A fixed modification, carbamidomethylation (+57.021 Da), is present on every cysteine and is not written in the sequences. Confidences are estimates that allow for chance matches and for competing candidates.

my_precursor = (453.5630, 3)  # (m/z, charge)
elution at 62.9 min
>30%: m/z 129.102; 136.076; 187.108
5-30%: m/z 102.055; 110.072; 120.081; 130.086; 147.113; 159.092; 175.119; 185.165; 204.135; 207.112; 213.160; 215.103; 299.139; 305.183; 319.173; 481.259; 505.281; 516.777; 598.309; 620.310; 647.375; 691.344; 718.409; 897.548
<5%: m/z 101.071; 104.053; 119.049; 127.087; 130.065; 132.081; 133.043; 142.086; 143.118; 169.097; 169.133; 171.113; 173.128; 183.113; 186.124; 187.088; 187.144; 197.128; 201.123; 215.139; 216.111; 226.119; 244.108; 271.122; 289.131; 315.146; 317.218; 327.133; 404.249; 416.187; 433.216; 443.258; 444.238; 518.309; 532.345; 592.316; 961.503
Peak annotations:
147.113 y1 +K
204.135 y2 +G
305.183 y3 +T
404.249 y4 +V
532.345 y5 +K
647.375 y6 +D
718.409 y7 +A
961.503 y9 +GW
481.259 y9²⁺
516.777 y10²⁺ +A
598.309 y11²⁺ +Y
327.133 b2 +YY
129.102 y1-H2O
130.086 y1-NH3
186.124 y2-H2O
187.108 y2-NH3
444.238 y8-NH3²⁺
299.139 a2
173.128 internal VT-CO
183.113 internal VT-H2O
201.123 internal VT
216.111 internal GW-CO
244.108 internal GW
315.146 internal AGW
136.076 imm Y
159.092 imm W
Top candidate: YYAGWADKVTGK
Reliability: 99%
Chemical formula: C64H91N15O18
Bond coverage: 10 of 11

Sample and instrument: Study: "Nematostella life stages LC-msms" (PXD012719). Sample source (organism): Nematostella vectensis. Proteins were proteolysed with trypsin. MS instrument: Q Exactive | fragmentation: HCD.